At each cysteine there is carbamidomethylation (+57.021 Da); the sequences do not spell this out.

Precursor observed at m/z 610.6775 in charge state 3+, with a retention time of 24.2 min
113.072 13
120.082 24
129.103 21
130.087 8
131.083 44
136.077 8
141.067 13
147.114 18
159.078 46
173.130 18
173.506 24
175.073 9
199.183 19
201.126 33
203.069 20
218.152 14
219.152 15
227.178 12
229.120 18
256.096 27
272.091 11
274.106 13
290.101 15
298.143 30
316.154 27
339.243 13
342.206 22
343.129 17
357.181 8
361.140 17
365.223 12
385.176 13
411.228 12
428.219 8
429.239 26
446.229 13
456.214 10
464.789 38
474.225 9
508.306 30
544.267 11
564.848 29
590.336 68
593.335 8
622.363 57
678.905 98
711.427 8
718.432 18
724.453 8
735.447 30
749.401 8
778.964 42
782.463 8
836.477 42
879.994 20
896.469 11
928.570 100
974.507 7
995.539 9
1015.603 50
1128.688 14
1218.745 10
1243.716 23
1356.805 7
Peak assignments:
147.114 → y1
218.152 → y2
365.223 → y3
590.336 → y5
718.432 → y6
928.570 → y8
464.789 → y8^2
1015.603 → y9
508.306 → y9^2
1128.688 → y10
564.848 → y10^2
1243.716 → y11
622.363 → y11^2
1356.805 → y12
678.905 → y12^2
735.447 → y13^2
778.964 → y14^2
836.477 → y15^2
879.994 → y16^2
159.078 → b2
274.106 → b3
361.140 → b4
474.225 → b5
129.103 → y1-H2O
130.087 → y1-NH3
201.126 → y2-NH3
141.067 → b2-H2O
256.096 → b3-H2O
343.129 → b4-H2O
456.214 → b5-H2O
131.083 → a2
446.229 → a5
175.073 → int(SD-CO)
199.183 → int(LL-CO)
203.069 → int(SD)
227.178 → int(LL)
229.120 → int(LD)
272.091 → int(SDS-H2O)
290.101 → int(SDS)
298.143 → int(DSL-H2O)
316.154 → int(DSL)
339.243 → int(PIK)
342.206 → int(LLD)
429.239 → int(DSLL)
711.427 → int(PIKPQF)
120.082 → imm(F)
Candidates, best first: {"ASDSLLDLSPIKPQFAK": "99%"}
Calculated mass: 1828.9935 Da
Matched intensity: 86%
Cleavages seen: 14 of 16
Organism: Saccharomyces cerevisiae
Peptide ends: one end was not made by the enzyme

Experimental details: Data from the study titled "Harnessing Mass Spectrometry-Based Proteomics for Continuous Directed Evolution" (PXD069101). Material from Saccharomyces cerevisiae was analysed. Sample conditions: method: nano C18 LC, Orbitrap Fusion DDA, label-free. enzyme=trypsin. Fragmentation mode: HCD.